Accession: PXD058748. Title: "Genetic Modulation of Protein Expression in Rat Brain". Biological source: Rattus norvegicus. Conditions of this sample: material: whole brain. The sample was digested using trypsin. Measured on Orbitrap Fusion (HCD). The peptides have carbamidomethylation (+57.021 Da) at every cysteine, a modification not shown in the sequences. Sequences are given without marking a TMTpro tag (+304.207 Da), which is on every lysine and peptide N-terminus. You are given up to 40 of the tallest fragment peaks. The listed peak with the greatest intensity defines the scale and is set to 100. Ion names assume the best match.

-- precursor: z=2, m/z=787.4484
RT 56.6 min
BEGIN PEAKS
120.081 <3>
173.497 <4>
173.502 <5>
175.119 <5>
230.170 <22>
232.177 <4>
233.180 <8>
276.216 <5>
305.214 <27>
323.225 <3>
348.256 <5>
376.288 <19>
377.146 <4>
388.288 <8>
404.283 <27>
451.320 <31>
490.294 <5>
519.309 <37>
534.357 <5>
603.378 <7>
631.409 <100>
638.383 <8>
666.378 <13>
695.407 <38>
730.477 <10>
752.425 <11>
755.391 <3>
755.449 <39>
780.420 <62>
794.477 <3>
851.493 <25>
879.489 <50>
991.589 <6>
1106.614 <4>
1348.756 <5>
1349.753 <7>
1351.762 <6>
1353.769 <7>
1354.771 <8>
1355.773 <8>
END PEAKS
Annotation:
ion	m/z
y3-CH4SO	631.409
b4	780.420
b5	879.489
prec-CH4SO(2+)	755.449
y3	695.407
b2	519.309
y1	451.320
cleaved tag	305.214
b1	404.283
a5	851.493
a1	376.288
b3	666.378
a4	752.425
y4-CH4SO	730.477
a3	638.383
y6-CH4SO	991.589
y2-CH4SO	534.357
y7-CH4SO	1106.614
internal DFN	377.146
y4	794.477
imm(F)	120.081
ID: VDFNVPM[Oxidation]K
Confidence in the match: 99%
Modifications: oxidation on M7; Molecular formula: C59[13C]14H118N12[15N]4O19S; Explained intensity: 81%; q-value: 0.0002; Order taken from the database: P6-M7